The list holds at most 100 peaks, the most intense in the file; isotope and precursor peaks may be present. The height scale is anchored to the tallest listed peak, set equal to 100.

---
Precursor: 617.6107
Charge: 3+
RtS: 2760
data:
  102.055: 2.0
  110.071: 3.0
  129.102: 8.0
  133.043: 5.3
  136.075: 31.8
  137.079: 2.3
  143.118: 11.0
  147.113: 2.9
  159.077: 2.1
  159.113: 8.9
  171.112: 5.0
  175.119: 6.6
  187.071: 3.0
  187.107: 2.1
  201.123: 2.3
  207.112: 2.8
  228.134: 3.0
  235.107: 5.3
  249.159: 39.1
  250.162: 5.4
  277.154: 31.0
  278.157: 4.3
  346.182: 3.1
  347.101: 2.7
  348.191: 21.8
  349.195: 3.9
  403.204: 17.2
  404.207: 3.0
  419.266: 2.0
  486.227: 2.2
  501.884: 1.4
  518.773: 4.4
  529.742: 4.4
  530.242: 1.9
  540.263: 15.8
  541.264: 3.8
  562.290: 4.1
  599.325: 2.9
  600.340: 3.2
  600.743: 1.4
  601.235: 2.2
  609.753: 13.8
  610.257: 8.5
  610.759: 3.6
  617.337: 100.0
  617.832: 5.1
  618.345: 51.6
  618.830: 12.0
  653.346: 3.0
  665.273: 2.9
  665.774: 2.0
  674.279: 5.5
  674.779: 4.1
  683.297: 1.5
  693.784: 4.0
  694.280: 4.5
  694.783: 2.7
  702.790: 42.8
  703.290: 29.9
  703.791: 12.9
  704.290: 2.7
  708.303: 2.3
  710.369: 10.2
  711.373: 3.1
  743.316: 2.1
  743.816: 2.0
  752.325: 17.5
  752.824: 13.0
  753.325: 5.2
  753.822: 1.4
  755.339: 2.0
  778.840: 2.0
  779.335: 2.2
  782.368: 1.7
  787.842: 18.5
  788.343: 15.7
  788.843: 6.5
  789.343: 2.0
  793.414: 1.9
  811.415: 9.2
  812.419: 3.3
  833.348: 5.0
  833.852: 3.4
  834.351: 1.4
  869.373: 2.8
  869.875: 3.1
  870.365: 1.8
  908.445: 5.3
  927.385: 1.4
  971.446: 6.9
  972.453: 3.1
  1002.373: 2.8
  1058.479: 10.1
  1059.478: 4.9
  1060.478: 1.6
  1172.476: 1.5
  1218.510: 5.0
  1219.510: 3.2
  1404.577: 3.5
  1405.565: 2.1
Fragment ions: 175.119 = y1, 346.182 = y3, 403.204 = y4, 540.263 = y5, 653.346 = y6, 710.369 = y7, 811.415 = y8, 971.446 = y9, 486.227 = y9++, 1058.479 = y10, 529.742 = y10++, 1218.510 = y11, 609.753 = y11++, 674.279 = y12++, 1404.577 = y13, 702.790 = y13++, 752.325 = y14++, 501.884 = y14+++, 787.842 = y15++, 869.373 = y16++, 277.154 = b2, 348.191 = b3, 665.273 = y12-H2O++, 693.784 = y13-H2O++, 694.280 = y13-NH3++, 743.316 = y14-H2O++, 778.840 = y15-H2O++, 779.335 = y15-NH3++, 249.159 = a2, 143.118 = int(AV-CO), 159.077 = int(TG), 171.112 = int(AV), 187.071 = int(GE), 207.112 = int(YA-CO), 228.134 = int(AVG), 235.107 = int(YA), 347.101 = int(GEC(+57.02)), 102.055 = immonium E, 110.071 = immonium H, 133.043 = immonium C(cam), 136.075 = immonium Y, 137.079 = immonium Y isotope, 250.162 = a2 isotope, 278.157 = b2 isotope, 349.195 = b3 isotope, 404.207 = y4 isotope, 530.242 = y10++ isotope, 541.264 = y5 isotope, 610.257 = y11++ isotope, 610.759 = y11++ 2nd isotope, 665.774 = y12-H2O++ isotope, 674.779 = y12++ isotope, 694.783 = y13-NH3++ isotope, 703.290 = y13++ isotope, 703.791 = y13++ 2nd isotope, 704.290 = y13++ 3rd isotope, 711.373 = y7 isotope, 743.816 = y14-H2O++ isotope, 752.824 = y14++ isotope, 753.325 = y14++ 2nd isotope, 753.822 = y14++ 3rd isotope, 788.343 = y15++ isotope, 788.843 = y15++ 2nd isotope, 789.343 = y15++ 3rd isotope, 812.419 = y8 isotope, 869.875 = y16++ isotope, 972.453 = y9 isotope, 1059.478 = y10 isotope, 1060.478 = y10 2nd isotope, 1219.510 = y11 isotope
Interpretation: LYAVGEC(+57.02)SC(+57.02)TGLHGGNR (near certain, 99%)
Modified residues: carbamidomethylation on C7 and carbamidomethylation on C9
Calculated monoisotopic mass: 1849.8200 Da
Matched intensity: 69%
Bonds covered: 15 of 16
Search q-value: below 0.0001
Precursor neutral mass: 1849.810 Da
Residues the ladder does not order: G15-N16

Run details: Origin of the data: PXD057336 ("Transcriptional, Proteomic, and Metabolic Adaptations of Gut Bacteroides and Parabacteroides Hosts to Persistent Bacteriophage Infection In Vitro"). Proteins were cut into peptides with trypsin. Which instrument and fragmentation? Orbitrap Exploris 480 and HCD.